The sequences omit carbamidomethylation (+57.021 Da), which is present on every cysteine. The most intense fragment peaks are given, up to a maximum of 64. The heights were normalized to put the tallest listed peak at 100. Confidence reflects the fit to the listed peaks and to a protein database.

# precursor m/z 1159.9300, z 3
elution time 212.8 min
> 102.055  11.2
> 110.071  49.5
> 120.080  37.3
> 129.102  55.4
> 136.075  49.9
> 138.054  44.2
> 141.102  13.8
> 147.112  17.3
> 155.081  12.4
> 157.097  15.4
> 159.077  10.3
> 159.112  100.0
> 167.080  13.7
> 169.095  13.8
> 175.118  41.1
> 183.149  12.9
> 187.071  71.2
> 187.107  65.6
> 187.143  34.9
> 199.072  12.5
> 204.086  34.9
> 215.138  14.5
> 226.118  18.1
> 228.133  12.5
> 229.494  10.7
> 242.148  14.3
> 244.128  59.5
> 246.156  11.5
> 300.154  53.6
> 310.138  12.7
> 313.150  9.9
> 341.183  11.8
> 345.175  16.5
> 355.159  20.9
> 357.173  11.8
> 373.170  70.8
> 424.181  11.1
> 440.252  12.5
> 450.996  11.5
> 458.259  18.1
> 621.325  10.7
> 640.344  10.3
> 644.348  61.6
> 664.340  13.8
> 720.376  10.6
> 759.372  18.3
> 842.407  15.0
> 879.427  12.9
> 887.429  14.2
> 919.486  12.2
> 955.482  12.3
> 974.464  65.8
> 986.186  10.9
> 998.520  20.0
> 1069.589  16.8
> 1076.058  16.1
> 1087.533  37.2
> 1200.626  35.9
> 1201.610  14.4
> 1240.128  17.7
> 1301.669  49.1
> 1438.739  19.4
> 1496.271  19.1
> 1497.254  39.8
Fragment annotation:
- 175.118: y1
- 246.156: y2
- 644.348: y6
- 759.372: y7
- 887.429: y8
- 974.464: y9
- 1087.533: y10
- 1200.626: y11
- 1301.669: y12
- 1438.739: y13
- 1076.058: y19++
- 1240.128: y22++
- 187.107: b2
- 244.128: b3
- 373.170: b4
- 169.095: b2-H2O
- 226.118: b3-H2O
- 355.159: b4-H2O
- 159.112: a2
- 345.175: a4
- 129.102: internal VG-CO
- 157.097: internal VG
- 159.077: internal GE-CO
- 187.071: internal GE
- 187.143: internal TL-CO
- 215.138: internal TL
- 228.133: internal QV
- 242.148: internal LQ
- 300.154: internal GEL
- 357.173: internal EQV
- 102.055: Imm-E
- 110.071: Imm-H
First choice: SVGELPSTVESLQKVQ(deam)EQVHTLLSQDQAQAAR
Est. probability: 45%
Other candidates: SVGELPSTVESLQKVQEQ(deam)VHTLLSQDQAQAAR (confidence 40%)
Protein match: Cytoskeleton-associated protein 4 (CKAP4, Q07065) | Residues: 492-523 | Protein's organism: Homo sapiens | Observed mass: 3476.768 Da

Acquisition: Taxon: Homo sapiens. Experimental condition: material: fibroblast cells; treatment: interleukin 1-beta; extract: nuclear protein fraction; method: data-dependent LC-MS/MS, Q Exactive, label-free. Digestion was done with trypsin. The technique used to fragment the peptides was HCD.